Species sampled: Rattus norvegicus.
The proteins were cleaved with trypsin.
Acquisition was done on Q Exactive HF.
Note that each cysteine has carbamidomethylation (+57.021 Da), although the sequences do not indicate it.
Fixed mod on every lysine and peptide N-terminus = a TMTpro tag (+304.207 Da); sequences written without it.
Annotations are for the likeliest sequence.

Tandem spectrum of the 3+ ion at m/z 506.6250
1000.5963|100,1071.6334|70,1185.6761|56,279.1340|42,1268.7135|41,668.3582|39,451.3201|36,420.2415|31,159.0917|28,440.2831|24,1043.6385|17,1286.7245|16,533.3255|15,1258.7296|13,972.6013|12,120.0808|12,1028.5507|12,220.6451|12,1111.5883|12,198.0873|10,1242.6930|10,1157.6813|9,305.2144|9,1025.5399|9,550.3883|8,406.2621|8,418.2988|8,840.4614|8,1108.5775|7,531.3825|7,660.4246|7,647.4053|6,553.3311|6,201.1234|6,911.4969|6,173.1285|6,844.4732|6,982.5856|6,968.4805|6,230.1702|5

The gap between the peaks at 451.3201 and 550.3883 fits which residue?
Gap of 99.0682 observed, consistent with residue mass 99.0684 for valine (V).

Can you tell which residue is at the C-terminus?
Lysine (K)

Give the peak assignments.
451.3201 y(1) +K, 550.3883 y(2) +V, 406.2621 b(1) +T, 553.3311 b(2) +F, 668.3582 b(3) +D, 968.4805 b(5) +WN, 647.4053 y(3)-17, 120.0808 imm F, 159.0917 imm W, 305.2144 intact tag

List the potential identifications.
TFDWNVK
Conf.: 0.98

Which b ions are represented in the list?
b1, b2, b3 and b5.

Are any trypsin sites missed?
Zero.